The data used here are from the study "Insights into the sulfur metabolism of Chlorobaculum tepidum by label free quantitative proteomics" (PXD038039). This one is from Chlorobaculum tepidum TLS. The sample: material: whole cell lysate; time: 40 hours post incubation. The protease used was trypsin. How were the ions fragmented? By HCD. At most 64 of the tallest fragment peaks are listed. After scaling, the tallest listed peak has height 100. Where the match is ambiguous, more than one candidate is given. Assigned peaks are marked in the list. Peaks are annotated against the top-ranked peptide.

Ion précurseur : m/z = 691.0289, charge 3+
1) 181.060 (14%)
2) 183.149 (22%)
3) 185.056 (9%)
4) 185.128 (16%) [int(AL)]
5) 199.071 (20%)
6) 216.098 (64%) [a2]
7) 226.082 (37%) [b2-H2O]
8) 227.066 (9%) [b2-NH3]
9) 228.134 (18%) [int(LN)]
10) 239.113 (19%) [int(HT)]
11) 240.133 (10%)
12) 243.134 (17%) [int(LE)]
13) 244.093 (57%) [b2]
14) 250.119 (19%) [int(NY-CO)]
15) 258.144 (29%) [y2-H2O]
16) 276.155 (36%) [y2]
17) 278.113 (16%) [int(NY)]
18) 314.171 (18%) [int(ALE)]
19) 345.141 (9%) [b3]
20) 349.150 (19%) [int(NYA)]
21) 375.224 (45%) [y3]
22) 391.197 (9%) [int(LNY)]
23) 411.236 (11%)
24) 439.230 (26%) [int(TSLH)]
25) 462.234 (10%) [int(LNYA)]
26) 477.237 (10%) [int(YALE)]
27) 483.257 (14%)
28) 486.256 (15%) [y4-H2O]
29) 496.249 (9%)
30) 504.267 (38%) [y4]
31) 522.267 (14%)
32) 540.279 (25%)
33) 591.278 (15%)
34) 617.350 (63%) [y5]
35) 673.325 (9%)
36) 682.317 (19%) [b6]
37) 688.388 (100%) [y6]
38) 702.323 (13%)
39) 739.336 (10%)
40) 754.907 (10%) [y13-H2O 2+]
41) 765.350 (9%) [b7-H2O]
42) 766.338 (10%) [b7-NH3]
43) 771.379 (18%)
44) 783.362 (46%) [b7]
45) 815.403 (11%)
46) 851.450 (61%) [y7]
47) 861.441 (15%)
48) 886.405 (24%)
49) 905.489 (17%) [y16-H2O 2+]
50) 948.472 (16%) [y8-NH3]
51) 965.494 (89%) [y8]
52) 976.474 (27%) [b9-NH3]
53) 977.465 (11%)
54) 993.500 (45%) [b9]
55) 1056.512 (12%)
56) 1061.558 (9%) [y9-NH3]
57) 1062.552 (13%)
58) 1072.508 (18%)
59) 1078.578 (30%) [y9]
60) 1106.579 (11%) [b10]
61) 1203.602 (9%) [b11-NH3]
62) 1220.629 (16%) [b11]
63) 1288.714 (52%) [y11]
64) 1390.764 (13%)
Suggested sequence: NETSLHTPILNYALEVEK
Reliability: secure
Alternatives: n/a
Formula: C92H147N23O31 | Matched intensity: 78% | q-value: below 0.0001 | From protein: Citrate lyase, subunit2 (CT1088, Q8KDG2) | Measured neutral mass: 2070.065 Da